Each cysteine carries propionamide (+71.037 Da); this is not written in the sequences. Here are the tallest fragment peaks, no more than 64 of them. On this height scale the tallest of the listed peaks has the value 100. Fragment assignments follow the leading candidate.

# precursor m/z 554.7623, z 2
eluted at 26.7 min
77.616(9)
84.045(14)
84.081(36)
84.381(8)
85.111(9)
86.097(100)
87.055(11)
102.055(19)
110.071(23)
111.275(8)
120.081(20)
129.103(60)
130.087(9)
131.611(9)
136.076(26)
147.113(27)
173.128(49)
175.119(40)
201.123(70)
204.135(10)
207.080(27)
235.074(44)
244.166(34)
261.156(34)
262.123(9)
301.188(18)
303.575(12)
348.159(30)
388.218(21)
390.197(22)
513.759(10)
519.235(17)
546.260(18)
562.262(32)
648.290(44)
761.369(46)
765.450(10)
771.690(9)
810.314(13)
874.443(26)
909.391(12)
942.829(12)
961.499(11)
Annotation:
ion	m/z
y1 +K	147.11
y2 +G	204.14
y3 +G	261.16
y4 +E	390.20
y5 +E	519.24
y6 +E	648.29
y7 +I	761.37
y8 +L	874.44
y9 +S	961.50
b2 +M(+15.99)S	235.07
b3 +L	348.16
y1-H2O	129.10
y1-NH3	130.09
a2	207.08
int(SL-CO)	173.13
int(SL)	201.12
immonium E-H2O	84.05
immonium K-NH3	84.08
immonium L/I	86.10
immonium E	102.06
Likeliest peptide: M(+15.99)SLIEEEGGK [0.99]
Molecular formula: C45H77N11O19S | Monoisotopic mass: 1107.5118 Da | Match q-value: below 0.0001 | Species: Bos taurus | Order not shown by the fragments: none

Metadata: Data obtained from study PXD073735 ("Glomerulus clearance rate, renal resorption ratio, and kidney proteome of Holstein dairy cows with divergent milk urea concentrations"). The sample was prepared from Bos taurus. The protease here was trypsin. These spectra were measured on Q Exactive HF.